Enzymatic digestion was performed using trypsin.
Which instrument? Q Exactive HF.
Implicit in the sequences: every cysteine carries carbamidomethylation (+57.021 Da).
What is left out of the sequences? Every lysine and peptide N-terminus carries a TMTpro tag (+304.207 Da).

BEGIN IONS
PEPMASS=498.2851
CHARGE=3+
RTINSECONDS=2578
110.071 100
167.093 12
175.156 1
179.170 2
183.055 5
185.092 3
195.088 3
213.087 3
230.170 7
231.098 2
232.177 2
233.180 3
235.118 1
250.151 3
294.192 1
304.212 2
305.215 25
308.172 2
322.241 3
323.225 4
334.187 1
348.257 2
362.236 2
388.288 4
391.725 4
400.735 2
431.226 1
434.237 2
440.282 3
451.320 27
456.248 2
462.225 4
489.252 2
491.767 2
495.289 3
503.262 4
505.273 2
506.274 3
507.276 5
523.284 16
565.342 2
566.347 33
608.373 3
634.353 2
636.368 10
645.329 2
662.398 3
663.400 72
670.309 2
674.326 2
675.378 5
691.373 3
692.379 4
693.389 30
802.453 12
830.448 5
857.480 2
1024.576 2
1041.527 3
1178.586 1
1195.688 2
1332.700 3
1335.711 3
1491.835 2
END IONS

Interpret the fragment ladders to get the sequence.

The precursor m/z of 498.2851 at charge 3+ translates to a neutral mass of 1491.833 Da.

Series: y; read from: C-terminus; start: water plus a proton (19.018):
y1 451.320: +432.302 = K(+304.21)
y2 566.347: +115.027 = D
y3 663.400: +97.053 = P
y5 857.480: +194.080 = maybe G + H; order not shown
Mass difference, last y ion to MH+: 635.36 = residues not identified by this step

Reading the b ions from the N-terminus, with a proton (1.007) as the start:
b ion 523.284: +522.277 = maybe A + M(+15.99), or M + S, after taking off the terminal +304.21; order not shown
b ion 636.368: +113.084 = L/I
b ion 693.389: +57.021 = G
b ion 830.448: +137.059 = H
Last b ion to MH+ minus water: 644.38 = residues not identified by this step

That gives [gap 522.277]LGHPDK; these steps do not settle the rest. L is written for L/I.

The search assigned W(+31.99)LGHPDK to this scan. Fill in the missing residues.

The gap of 522.277 is (+304.21)-W(+31.99), calculated 522.276.
Whole peptide: calculated 1491.833 Da, measured 1491.833.

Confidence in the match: 90%
Assignments:
110.071  Imm-H
167.093  internal-GH-CO
185.092  internal-PD-CO
195.088  internal-GH
213.087  internal-PD
235.118  internal-HP
305.215  tag ion
308.172  internal-LGH
391.725  y4-H2O 2+
400.735  y4 2+
451.320  y1
495.289  a1
523.284  b1
566.347  y2
608.373  a2
636.368  b2
663.400  y3
675.378  b3-H2O
693.389  b3
802.453  a4
830.448  b4
857.480  y5